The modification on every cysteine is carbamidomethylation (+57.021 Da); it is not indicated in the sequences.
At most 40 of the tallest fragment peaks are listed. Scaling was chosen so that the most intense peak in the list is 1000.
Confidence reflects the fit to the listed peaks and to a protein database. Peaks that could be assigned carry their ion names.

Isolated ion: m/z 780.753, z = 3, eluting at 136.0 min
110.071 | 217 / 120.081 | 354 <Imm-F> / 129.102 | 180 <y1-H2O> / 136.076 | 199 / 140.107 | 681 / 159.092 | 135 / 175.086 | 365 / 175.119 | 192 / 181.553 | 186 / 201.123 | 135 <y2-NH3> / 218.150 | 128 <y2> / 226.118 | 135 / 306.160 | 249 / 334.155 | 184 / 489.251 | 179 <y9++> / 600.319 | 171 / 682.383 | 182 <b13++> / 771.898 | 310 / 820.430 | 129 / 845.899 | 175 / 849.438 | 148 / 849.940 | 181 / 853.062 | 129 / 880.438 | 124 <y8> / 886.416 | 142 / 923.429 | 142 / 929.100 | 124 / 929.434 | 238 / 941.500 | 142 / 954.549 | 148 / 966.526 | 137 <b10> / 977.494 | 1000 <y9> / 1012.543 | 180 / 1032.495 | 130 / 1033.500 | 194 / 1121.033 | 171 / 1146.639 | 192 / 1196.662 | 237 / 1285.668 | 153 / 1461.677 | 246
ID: GPGLEK[+56.0262]TGVAVNK[+56.0262]PAEFTVDAK (0.35); alternatively anything else (0.65)

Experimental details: The study covers Escherichia coli and Homo sapiens. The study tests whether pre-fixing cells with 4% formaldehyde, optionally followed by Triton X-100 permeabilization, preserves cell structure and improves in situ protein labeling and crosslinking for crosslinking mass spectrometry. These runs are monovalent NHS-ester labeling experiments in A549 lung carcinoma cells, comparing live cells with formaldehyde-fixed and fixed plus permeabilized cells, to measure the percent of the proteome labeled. Sample conditions: strain: A549; material: cells; treatment: no fixation; dose: 1 mM labeling reagent; time: 30 min labeling; medium: Ham's F-12K with 10% FBS. The peptides come from proteins digested with trypsin. Instrument: Orbitrap Eclipse; fragmentation: HCD.